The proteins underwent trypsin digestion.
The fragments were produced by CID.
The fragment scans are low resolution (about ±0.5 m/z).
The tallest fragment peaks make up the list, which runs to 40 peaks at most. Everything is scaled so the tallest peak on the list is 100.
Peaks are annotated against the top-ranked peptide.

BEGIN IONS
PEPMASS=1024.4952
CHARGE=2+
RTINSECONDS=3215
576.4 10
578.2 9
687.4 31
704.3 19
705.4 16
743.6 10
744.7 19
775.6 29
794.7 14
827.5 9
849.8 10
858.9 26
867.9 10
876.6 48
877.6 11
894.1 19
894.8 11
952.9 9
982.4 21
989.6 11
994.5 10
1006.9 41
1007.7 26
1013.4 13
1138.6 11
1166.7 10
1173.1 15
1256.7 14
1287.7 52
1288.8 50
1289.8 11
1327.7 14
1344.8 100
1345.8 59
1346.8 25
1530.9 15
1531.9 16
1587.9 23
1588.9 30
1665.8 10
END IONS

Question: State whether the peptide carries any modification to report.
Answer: Modifications to report: none.

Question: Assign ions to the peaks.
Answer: y14 at 1344.8; y14 M+1 at 1345.8; y13 at 1287.7; y13 M+1 at 1288.8; y9 at 876.6; b6-17 at 687.4; y8 at 775.6; y17^2 at 858.9; y16 at 1587.9; y18^2 at 894.1; b6 or y7 at 704.3; y15 M+1 at 1531.9; y15 at 1530.9; y16^2 at 794.7; b12-17 at 1256.7; y10 at 989.6; y9 M+1 at 877.6; b7-18 at 743.6; y6 at 576.4

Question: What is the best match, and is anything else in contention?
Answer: FNAQGWGPSNLTAQGDSAVK (99%)